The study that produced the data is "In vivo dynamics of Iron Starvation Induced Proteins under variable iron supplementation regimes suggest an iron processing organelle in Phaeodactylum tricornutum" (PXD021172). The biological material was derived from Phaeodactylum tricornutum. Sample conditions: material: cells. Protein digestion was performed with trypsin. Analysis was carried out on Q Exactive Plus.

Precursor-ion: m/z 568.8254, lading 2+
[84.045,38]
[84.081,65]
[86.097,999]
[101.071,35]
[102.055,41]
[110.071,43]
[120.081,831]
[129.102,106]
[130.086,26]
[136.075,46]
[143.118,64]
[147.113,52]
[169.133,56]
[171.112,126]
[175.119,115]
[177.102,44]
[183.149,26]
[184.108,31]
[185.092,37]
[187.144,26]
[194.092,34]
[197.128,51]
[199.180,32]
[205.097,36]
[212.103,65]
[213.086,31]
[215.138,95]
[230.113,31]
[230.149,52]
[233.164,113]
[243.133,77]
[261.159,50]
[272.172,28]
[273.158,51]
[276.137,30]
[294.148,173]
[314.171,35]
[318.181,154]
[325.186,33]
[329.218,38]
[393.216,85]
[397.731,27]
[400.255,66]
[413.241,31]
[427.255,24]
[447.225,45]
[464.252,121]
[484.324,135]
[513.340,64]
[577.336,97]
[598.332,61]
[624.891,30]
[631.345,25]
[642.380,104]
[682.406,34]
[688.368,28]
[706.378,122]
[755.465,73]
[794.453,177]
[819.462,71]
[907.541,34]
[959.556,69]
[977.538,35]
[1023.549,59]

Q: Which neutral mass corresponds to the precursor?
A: First m/z − 1.00728, then × 2: 1135.636 Da.

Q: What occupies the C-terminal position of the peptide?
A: That is arginine (R).

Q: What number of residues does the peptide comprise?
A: Length: 9 residues.

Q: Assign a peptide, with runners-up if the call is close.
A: QTLPVYLFR
Reliability: 98%

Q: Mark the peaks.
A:
175.12 y1
598.33 y4
794.45 y6
397.73 y6++
907.54 y7
230.11 b2
212.10 b2-H2O
213.09 b2-NH3
325.19 b3-H2O
101.07 a1
169.13 int(PV-CO)
187.14 int(TL-CO)
197.13 int(PV)
215.14 int(TL)
233.16 int(LF-CO)
261.16 int(LF)
84.05 immonium Q-NH3
86.10 immonium L/I
120.08 immonium F
136.08 immonium Y

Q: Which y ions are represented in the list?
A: y1, y4, y6 and y7.

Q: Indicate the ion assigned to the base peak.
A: m/z 86.097 is immonium L/I: the immonium ion of leucine or isoleucine.

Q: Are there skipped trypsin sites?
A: Count: 0.

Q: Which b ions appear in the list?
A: b2.